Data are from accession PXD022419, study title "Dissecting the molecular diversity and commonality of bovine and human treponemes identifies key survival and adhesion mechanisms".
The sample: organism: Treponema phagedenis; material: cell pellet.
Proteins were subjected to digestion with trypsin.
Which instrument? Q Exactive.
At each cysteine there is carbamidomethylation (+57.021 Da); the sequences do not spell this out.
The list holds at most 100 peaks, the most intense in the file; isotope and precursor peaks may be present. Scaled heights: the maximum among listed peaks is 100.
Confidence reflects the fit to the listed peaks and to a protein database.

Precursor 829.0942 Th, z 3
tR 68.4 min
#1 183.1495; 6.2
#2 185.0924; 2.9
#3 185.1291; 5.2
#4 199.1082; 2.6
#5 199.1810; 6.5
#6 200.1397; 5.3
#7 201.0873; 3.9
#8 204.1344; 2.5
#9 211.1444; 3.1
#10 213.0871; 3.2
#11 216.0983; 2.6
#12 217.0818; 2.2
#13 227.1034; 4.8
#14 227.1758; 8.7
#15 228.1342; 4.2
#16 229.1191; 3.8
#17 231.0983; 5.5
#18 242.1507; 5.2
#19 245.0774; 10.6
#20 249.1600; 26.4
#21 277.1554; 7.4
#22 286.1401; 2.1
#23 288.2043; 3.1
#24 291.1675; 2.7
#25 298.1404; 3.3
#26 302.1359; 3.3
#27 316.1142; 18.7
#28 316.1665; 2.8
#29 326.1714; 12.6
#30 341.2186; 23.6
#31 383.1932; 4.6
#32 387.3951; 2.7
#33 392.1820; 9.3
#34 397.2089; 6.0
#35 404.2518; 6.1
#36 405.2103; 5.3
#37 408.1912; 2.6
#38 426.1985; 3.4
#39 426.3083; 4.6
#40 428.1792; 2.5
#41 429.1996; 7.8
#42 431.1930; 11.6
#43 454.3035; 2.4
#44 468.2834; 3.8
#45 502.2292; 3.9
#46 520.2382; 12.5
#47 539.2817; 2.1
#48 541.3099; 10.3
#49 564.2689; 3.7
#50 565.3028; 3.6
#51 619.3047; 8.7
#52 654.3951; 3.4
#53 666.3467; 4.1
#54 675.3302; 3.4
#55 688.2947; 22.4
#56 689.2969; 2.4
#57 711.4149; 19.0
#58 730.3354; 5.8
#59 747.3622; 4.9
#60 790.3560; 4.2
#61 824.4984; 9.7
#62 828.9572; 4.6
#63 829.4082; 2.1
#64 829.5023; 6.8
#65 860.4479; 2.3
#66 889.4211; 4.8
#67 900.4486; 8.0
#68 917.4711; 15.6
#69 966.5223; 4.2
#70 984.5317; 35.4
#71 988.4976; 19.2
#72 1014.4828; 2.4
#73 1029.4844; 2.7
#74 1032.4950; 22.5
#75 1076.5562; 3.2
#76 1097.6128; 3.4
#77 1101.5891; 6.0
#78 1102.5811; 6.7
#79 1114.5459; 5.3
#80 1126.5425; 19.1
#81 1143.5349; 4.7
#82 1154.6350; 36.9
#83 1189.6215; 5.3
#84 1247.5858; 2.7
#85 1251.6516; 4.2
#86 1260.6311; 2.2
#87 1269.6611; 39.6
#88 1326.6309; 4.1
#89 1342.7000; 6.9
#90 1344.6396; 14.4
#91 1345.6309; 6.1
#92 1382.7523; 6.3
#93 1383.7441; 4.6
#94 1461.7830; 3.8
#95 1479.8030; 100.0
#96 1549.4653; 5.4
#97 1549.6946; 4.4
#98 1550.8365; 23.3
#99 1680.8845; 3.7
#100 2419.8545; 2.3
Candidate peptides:
#1 YLDEALTEAPIDGICLGLHGSLK (almost certain)
Mods: only the fixed ones | Molecular formula: C110H177N27O36S | Error: +1.5 ppm | Matched intensity: 54% | Backbone bonds with an ion: 14 of 22 | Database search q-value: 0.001 | Neutral mass: 2484.261 Da | Termini: one end was not made by the enzyme
Labelled peaks:
ion	m/z
PI-28 internal	183.15
AL internal	185.13
EA internal	201.09
PI internal	211.14
TE-18 internal	213.09
DE-28 internal	217.08
LD internal	229.12
TE internal	231.10
DE internal	245.08
a(2)	249.16
b(2)	277.16
IDG internal	286.14
EAP internal	298.14
TEA internal	302.14
DEA internal	316.11
PID internal	326.17
PIDG internal	383.19
b(3)	392.18
APID internal	397.21
y(4)	404.25
LDEA internal	429.20
y(5)	541.31
y(6)	654.40
y(7)	711.41
y(8)	824.50
y(9)-18	966.52
y(9)	984.53
y(10)	1097.61
y(11)	1154.64
y(12)-18	1251.65
y(12)	1269.66
y(13)	1382.75
y(13) iso1	1383.74
y(14)-18	1461.78
y(14)	1479.80
y(15)	1550.84